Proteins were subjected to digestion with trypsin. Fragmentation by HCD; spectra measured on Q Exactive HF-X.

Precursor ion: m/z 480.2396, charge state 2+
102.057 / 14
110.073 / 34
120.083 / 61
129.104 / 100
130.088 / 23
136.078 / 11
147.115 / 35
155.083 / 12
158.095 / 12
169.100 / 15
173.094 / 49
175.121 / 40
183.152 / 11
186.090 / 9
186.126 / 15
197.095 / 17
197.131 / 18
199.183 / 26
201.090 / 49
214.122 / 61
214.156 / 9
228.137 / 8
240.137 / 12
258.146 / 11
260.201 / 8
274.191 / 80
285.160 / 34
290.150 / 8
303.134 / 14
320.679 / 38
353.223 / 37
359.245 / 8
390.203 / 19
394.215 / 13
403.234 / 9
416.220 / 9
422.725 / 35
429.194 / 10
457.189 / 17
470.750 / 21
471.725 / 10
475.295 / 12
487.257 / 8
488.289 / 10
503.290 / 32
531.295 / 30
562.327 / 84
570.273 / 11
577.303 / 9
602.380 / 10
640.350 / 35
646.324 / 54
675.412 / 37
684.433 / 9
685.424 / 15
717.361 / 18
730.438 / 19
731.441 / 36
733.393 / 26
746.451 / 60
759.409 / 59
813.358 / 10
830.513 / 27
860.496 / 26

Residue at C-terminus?
It is lysine (K).

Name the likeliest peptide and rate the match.
DGFHLNEK
Confidence: 0.99

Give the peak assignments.
129.10,y1-H2O
120.08,imm F
320.68,y5++
147.12,y1
640.35,y5
422.73,y7++
110.07,imm H
503.29,y4
130.09,y1-NH3
390.20,y3
457.19,b4
102.06,imm E
394.22,y6++
570.27,b5
258.15,y2-H2O
471.73,p-NH3++
813.36,b7
429.19,a4
Likely interfering peptide: VNAISSGAIK, 2+, precursor 480.29. Ions: b2 214.12, y2 260.20, b3 285.16, y5 475.30, y6 562.33, y7 675.41, y8 746.45, y9 860.50